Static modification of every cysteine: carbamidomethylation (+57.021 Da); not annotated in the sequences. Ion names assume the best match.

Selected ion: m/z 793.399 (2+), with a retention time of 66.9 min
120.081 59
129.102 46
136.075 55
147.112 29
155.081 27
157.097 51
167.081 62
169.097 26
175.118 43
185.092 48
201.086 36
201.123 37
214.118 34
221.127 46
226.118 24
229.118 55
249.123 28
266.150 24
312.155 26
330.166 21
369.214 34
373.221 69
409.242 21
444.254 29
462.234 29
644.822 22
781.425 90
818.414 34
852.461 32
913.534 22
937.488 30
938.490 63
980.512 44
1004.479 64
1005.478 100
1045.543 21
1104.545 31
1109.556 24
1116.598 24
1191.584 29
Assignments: Imm-F at 120.081, y1-H2O at 129.102, Imm-Y at 136.075, y1 at 147.112, a2 at 201.123, APG internal at 226.118, b2 at 229.118, b3-H2O at 312.155, b3 at 330.166, y3 at 409.242, y7 at 781.425, y8 at 852.461, y10 at 980.512, y11 at 1109.556
Sequence: VETFEGAAPGFAYVK
Chance of being right: 99%
Mods: none
Calculated mass: 1584.7824 Da
Explained intensity: 35%
Bonds covered: 8 of 14
Taxon: Phaeocystis antarctica
Precursor neutral mass: 1584.783 Da
Order taken from the database: V1-E2, G6-A7, P9-A12, Y13-V14

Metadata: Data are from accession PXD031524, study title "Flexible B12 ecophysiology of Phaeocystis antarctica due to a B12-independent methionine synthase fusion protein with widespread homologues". Organism: Phaeocystis antarctica. The study examines how the Antarctic haptophyte Phaeocystis antarctica responds to a matrix of iron and vitamin B12 conditions, testing whether it requires B12. Cultures were analysed by label-free shotgun proteomics with proteogenomics, which detected a B12-independent methionine synthase fusion protein (MetE-fusion). Digestion of the proteins employed trypsin. The measurements were made on Q Exactive.